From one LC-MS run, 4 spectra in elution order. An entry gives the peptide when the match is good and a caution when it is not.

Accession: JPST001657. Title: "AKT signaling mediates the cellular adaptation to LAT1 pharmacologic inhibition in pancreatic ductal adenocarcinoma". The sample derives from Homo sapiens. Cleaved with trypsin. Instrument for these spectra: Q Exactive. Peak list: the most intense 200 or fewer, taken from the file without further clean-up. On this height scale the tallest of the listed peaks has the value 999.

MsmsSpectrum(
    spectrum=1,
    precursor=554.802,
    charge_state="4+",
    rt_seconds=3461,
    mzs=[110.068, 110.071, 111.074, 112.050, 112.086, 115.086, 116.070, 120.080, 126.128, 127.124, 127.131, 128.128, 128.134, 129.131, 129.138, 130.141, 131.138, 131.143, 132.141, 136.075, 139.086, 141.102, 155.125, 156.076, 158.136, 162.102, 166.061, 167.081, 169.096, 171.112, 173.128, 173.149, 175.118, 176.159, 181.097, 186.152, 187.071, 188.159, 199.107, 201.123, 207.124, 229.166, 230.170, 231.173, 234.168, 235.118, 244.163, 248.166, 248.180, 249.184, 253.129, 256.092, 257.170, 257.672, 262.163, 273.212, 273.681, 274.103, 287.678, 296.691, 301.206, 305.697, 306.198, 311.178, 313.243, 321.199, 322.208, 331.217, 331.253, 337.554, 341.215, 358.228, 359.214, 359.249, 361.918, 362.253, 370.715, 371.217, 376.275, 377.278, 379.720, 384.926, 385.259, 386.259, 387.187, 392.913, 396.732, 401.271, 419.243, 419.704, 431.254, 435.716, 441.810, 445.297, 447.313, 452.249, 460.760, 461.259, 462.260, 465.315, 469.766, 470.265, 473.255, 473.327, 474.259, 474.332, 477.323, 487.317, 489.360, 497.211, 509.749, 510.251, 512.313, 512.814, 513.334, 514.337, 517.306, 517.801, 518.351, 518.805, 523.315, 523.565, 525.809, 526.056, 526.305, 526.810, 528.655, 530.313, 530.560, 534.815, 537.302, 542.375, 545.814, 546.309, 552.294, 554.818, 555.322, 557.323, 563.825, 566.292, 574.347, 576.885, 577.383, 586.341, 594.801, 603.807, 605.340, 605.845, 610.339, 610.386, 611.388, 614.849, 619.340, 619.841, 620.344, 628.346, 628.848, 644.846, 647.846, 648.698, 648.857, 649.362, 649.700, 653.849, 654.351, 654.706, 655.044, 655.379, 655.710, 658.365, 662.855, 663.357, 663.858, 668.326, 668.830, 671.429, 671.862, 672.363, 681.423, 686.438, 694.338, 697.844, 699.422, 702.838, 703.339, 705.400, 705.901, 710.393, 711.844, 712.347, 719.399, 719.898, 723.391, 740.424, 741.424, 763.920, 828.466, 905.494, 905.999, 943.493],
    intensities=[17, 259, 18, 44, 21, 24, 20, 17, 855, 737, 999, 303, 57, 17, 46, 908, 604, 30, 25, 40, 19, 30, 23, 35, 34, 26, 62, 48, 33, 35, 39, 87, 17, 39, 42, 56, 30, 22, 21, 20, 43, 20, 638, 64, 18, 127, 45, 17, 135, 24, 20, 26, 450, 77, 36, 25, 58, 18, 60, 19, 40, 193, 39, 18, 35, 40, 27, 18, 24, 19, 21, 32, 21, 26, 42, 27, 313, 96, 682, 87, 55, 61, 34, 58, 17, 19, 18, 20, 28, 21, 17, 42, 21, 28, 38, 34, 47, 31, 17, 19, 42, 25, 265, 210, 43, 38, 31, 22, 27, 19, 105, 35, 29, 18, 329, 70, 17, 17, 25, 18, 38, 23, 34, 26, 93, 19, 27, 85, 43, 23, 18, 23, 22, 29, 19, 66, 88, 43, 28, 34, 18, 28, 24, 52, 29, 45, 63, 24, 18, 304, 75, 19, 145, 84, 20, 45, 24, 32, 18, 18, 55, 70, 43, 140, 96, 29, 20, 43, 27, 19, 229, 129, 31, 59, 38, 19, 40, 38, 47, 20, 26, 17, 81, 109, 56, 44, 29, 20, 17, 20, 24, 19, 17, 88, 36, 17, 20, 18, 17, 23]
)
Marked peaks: 127.131 -> tag reporter; 130.141 -> tag reporter; 126.128 -> tag reporter; 127.124 -> tag reporter; 376.275 -> y1; 230.170 -> tag ion; 131.138 -> tag reporter; 257.170 -> y2^2+; 513.334 -> y2; 370.715 -> b5-98^2+; 610.386 -> y3; 128.128 -> tag reporter; 110.071 -> imm(H); 662.855 -> b11-98^2+; 305.697 -> y3^2+; 619.340 -> b10-98^2+; 663.357 -> b11-98^2+ 13C; 235.118 -> int(PH); 702.838 -> b11-18^2+; 509.749 -> b7-18^2+; 371.217 -> b5-98^2+ 13C; 526.305 -> b8-98^2+; 740.424 -> b5-98; 377.278 -> y1 13C; 619.841 -> b10-98^2+ 13C; 257.672 -> y2^2+ 13C; 611.388 -> y3 13C; 514.337 -> y2 13C; 231.173 -> tag ion 13C; 287.678 -> b3^2+; 668.326 -> b10^2+; 128.134 -> tag reporter; 703.339 -> b11-18^2+ 13C; 681.423 -> y4; 129.138 -> tag reporter; 603.807 -> b9^2+; 244.163 -> b2^2+; 557.323 -> b3-17; 207.124 -> int(PH-28); 469.766 -> b7-98^2+; 181.097 -> int(PT-18); 306.198 -> y3^2+ 13C; 173.128 -> int(SL-28); 668.830 -> b10^2+ 13C; 741.424 -> b5-98 13C; 510.251 -> b7-18^2+ 13C; 171.112 -> int(LG); 566.292 -> b8-18^2+; 169.096 -> int(AP); 663.858 -> b11-98^2+ 13C2; 131.143 -> tag reporter; 187.071 -> int(GE); 141.102 -> int(AP-28); 594.801 -> b9-18^2+; 419.243 -> b6-98^2+; 359.249 -> y1-17; 256.092 -> int(GES-18); 470.265 -> b7-98^2+ 13C; 132.141 -> tag reporter 13C; 719.399 -> b12-98^2+; 943.493 -> y15^2+; 487.317 -> b2; 112.086 -> imm(R-17); 199.107 -> int(PT); 419.704 -> b5^2+; 341.215 -> y4^2+; 712.347 -> b11^2+ 13C; 201.123 -> int(SL); 620.344 -> b10-98^2+ 13C2; 526.810 -> b8-98^2+ 13C; 719.898 -> b12-98^2+ 13C; 274.103 -> int(GES); 331.217 -> b1; 574.347 -> b3; 111.074 -> imm(H) 13C; 129.131 -> tag reporter; 711.844 -> b11^2+; 387.187 -> int(LGES)
First choice: [+229.1629]-TRSPS[+79.9663]PTLGESLAPHK[+229.1629] (98%)

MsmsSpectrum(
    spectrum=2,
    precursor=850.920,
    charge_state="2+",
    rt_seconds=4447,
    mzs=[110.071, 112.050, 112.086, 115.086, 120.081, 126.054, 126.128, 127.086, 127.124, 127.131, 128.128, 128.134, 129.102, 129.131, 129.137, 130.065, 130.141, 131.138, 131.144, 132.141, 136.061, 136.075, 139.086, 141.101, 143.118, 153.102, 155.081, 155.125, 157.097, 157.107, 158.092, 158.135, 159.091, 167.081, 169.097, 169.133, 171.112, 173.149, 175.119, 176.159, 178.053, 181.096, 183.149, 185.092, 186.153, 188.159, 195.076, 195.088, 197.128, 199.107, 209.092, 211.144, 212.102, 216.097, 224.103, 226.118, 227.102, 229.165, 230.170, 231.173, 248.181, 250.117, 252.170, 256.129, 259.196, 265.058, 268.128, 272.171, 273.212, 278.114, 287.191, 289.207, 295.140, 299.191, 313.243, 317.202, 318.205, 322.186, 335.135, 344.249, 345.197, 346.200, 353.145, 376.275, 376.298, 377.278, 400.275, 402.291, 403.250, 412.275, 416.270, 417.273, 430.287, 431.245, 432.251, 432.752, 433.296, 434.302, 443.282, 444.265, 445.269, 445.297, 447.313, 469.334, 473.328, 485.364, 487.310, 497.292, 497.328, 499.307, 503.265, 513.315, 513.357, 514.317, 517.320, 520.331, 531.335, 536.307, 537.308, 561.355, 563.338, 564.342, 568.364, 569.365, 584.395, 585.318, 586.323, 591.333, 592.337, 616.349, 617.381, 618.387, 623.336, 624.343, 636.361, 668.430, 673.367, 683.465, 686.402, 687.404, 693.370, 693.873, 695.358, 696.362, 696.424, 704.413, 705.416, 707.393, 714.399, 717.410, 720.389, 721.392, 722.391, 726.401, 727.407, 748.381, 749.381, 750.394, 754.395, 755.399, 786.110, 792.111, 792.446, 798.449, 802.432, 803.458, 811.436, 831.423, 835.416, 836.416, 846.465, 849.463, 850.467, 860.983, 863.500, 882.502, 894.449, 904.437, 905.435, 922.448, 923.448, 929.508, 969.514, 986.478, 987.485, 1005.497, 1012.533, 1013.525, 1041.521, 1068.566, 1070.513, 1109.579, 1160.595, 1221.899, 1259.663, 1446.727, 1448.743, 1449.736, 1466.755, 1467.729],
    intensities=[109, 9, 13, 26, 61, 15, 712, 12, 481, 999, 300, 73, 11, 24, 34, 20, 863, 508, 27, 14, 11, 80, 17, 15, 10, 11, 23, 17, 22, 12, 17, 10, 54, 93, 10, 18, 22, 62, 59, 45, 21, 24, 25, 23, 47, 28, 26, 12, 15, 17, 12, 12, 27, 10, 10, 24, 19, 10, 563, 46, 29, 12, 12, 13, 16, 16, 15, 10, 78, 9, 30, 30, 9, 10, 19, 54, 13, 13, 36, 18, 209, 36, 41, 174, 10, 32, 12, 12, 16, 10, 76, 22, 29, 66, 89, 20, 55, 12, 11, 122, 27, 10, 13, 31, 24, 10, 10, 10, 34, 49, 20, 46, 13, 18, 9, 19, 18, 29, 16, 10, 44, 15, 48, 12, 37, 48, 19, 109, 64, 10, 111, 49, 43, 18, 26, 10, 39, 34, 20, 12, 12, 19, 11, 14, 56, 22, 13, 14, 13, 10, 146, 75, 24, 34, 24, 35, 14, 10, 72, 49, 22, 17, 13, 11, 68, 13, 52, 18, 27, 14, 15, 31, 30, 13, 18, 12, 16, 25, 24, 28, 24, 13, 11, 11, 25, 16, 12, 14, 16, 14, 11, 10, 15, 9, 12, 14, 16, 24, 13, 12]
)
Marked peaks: 127.131 -> tag reporter; 130.141 -> tag reporter; 126.128 -> tag reporter; 230.170 -> tag ion; 131.138 -> tag reporter; 127.124 -> tag reporter; 128.128 -> tag reporter; 345.197 -> b1; 376.275 -> y1; 444.265 -> b2; 617.381 -> y4; 591.333 -> b3; 136.075 -> imm(Y); 416.270 -> a2; 128.134 -> tag reporter; 754.395 -> b4; 592.337 -> b3 13C; 120.081 -> imm(F); 433.296 -> y2; 317.202 -> a1; 618.387 -> y4 13C; 755.399 -> b4 13C; 231.173 -> tag ion 13C; 563.338 -> a3; 346.200 -> b1 13C; 129.137 -> tag reporter; 726.401 -> a4; 377.278 -> y1 13C; 131.144 -> tag reporter; 445.269 -> b2 13C; 129.131 -> tag reporter; 727.407 -> a4 13C; 417.273 -> a2 13C; 686.402 -> y5-98; 520.331 -> y3; 564.342 -> a3 13C; 132.141 -> tag reporter 13C; 318.205 -> a1 13C; 687.404 -> y5-98 13C; 1012.533 -> y7-98; 434.302 -> y2 13C; 986.478 -> b6-98
First choice: [+229.1629]-DVFYYS[+79.9663]PSGK[+229.1629] (75%) or [+229.1629]-DVFYY[+79.9663]SPSGK[+229.1629] (25%)
Same sequence; the site is what is uncertain.

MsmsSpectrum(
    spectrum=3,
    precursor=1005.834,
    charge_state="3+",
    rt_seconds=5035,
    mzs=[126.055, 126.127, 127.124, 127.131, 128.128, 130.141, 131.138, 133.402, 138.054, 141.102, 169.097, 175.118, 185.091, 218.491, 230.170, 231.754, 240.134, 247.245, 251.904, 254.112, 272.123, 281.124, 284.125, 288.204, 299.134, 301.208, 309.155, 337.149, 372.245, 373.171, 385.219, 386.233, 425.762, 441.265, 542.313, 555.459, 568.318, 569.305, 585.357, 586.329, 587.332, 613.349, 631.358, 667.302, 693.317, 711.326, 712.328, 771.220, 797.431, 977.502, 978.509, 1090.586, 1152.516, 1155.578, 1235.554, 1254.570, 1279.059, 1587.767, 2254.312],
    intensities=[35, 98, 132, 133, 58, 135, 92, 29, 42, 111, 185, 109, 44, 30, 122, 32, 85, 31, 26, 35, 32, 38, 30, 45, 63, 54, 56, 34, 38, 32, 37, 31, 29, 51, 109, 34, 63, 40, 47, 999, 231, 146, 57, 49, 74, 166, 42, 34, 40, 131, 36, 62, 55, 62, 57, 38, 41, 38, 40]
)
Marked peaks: 586.329 -> y5; 587.332 -> y5 13C; 169.097 -> int(AP); 711.326 -> b5; 613.349 -> b5-98; 130.141 -> tag reporter; 127.131 -> tag reporter; 127.124 -> tag reporter; 977.502 -> y8; 230.170 -> tag ion; 141.102 -> int(AP-28); 542.313 -> b4-98; 175.118 -> y1; 126.127 -> tag reporter; 131.138 -> tag reporter; 240.134 -> int(PAA); 693.317 -> b5-18; 299.134 -> int(PSN); 568.318 -> y5-18; 1090.586 -> y9; 128.128 -> tag reporter; 1152.516 -> b10-18; 301.208 -> b1; 441.265 -> b3-98; 288.204 -> y2; 185.091 -> int(PS); 712.328 -> b5 13C; 569.305 -> y5-17; 797.431 -> b7-98; 281.124 -> int(PSN-18); 372.245 -> b2; 385.219 -> y3-17; 978.509 -> y8 13C; 254.112 -> int(PSS-18); 373.171 -> int(PSST); 272.123 -> int(PSS)
First choice: [+229.1629]-AAS[+79.9663]TAPSSTSTPAASSAGLIYIDPSNLR (85%)

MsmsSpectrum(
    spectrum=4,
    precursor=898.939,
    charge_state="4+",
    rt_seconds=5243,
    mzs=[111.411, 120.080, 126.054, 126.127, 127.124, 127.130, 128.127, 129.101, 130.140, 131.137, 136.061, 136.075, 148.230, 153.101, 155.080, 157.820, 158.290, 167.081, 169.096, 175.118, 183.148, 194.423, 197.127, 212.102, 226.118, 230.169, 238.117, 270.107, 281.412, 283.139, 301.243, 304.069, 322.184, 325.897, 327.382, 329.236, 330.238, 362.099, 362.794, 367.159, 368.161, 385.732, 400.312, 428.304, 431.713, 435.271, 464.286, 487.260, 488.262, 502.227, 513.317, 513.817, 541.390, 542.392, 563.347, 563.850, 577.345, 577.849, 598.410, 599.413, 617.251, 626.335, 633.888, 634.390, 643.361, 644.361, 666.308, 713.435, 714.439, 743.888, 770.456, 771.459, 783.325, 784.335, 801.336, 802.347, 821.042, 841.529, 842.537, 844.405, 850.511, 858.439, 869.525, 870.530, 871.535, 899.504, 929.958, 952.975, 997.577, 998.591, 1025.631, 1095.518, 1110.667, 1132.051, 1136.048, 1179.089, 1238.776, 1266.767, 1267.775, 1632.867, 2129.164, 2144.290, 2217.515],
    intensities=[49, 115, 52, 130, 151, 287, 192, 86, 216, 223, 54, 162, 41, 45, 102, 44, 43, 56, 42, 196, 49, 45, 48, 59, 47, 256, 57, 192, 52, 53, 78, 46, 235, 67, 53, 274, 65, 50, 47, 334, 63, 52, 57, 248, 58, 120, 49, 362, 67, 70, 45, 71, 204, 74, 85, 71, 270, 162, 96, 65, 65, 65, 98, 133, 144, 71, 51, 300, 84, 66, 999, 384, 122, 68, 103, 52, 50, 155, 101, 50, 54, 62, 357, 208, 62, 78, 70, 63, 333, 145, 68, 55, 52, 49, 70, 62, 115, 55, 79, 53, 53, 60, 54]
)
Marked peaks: -
First choice: unidentified